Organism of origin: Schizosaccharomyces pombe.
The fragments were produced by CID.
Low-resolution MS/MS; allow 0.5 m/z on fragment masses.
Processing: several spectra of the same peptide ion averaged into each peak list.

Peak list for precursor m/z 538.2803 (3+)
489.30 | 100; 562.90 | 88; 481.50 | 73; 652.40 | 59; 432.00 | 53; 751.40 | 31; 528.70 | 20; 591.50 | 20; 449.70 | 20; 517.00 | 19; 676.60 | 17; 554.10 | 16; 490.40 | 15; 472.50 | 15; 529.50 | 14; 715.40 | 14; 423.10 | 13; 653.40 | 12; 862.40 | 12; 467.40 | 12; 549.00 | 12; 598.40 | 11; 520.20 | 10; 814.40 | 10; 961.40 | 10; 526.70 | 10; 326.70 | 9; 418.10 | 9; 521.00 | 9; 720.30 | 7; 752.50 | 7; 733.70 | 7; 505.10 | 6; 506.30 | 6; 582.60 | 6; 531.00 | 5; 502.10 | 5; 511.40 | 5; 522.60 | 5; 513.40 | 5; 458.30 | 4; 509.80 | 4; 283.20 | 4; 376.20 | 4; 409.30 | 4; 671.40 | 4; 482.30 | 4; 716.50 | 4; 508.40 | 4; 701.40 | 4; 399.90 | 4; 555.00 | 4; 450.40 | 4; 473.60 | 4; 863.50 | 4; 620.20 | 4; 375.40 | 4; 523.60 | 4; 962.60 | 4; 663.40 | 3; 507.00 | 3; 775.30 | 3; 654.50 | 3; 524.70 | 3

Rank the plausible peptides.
{"FNRPSIM[Oxidation]VYGGSIR": "99%"}

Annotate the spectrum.
489.30 y5, 652.40 y6, 326.70 y6++, 751.40 y7, 376.20 y7++, 449.70 y8++, 506.30 y9++, 598.40 y11++, 676.60 y12++, 418.10 b3, 715.40 b6, 862.40 b7, 432.00 b7++, 961.40 b8, 481.50 b8++, 562.90 b9++, 591.50 b10++, 663.40 b12++, 490.40 y5 isotope, 653.40 y6 isotope, 716.50 b6 isotope, 752.50 y7 isotope, 863.50 b7 isotope, 962.60 b8 isotope

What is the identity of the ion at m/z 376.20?
Identity of m/z 376.20: y7++ - the last 7 residues (VYGGSIR), charge 2+.

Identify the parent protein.
Dihydroxy-acid dehydratase, mitochondrial (SPAC17G8.06c, Q10318), residues 171 to 184.

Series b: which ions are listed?
b3, b6, b7, b8, b9, b10 and b12.

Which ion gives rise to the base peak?
It is y5 at m/z 489.30: the last 5 residues (GGSIR), charge 1+.